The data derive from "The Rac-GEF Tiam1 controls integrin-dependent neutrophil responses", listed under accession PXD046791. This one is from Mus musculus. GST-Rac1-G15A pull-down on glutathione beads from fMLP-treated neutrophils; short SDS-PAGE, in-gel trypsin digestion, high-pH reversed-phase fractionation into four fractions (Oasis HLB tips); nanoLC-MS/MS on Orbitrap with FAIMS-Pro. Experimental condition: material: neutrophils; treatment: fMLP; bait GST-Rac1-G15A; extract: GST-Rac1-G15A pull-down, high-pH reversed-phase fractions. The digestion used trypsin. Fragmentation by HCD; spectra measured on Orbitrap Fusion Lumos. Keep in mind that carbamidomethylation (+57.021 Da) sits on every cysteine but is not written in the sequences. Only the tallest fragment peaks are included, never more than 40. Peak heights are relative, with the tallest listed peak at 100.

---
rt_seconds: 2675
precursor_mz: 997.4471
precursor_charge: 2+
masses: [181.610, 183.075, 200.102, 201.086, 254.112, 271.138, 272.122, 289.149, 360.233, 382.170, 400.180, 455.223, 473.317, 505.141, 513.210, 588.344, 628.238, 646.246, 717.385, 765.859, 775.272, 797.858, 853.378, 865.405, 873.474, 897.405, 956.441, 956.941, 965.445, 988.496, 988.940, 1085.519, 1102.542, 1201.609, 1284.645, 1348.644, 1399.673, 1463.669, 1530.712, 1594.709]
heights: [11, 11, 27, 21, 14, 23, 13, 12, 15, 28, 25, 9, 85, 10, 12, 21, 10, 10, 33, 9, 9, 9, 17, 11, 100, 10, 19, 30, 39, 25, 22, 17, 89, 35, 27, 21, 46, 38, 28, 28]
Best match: EAAQMDM[Oxidation]VNDGVEDLRGK (0.99)
Mods: oxidation on M7 | Formula: C79H132N24O32S2 | Bond coverage: 13 of 17 | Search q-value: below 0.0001
Peaks accounted for:
360.23 y3
473.32 y4
588.34 y5
717.39 y6
873.47 y8
988.50 y9
1102.54 y10
1201.61 y11
1348.64 y12
1463.67 y13
1594.71 y14
797.86 y14++
897.41 y16++
201.09 b2
272.12 b3
400.18 b4
646.25 b6
1085.52 y10-NH3
1284.65 y12-CH4SO
1399.67 y13-CH4SO
1530.71 y14-CH4SO
765.86 y14-CH4SO++
853.38 y15-NH3++
865.41 y16-CH4SO++
183.08 b2-H2O
254.11 b3-H2O
382.17 b4-H2O
513.21 b5-H2O
628.24 b6-H2O
775.27 b7-H2O
965.45 p-CH4SO++
988.94 p-NH3++
200.10 int(AQ)
271.14 int(AAQ)